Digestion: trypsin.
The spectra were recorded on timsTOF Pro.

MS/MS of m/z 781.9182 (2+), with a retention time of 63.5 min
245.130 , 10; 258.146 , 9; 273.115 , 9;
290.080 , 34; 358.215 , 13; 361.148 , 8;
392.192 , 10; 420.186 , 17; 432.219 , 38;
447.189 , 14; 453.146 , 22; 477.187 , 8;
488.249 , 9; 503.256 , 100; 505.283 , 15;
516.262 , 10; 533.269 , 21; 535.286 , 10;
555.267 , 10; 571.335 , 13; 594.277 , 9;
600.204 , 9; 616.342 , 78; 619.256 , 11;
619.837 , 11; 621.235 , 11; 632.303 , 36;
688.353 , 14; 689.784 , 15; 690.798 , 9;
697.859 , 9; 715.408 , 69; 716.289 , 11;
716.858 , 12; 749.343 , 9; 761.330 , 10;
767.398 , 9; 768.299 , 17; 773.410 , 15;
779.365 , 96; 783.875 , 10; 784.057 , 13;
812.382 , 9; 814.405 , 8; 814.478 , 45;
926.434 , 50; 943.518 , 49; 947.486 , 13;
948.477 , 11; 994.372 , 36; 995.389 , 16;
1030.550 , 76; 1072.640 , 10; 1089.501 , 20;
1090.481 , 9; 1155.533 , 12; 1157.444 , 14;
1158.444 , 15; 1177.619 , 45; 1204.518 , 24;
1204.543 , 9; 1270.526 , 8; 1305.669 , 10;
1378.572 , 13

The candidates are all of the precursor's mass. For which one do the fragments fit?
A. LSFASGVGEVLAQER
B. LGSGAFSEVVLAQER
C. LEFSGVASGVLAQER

B - LGSGAFSEVVLAQER. b and y ion matches: 5 for A, 13 for B and 5 for C.

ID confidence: near certain
Interpreted peaks: {"b3": 258.146, "y3": 432.219, "y4": 503.256, "b6": 533.269, "y5": 616.342, "y13-NH3 2+": 688.353, "y6": 715.408, "y14-NH3 2+": 716.858, "b8": 749.343, "y7": 814.478, "y8": 943.518, "b10": 947.486, "y9": 1030.550, "y10": 1177.619, "y12": 1305.669}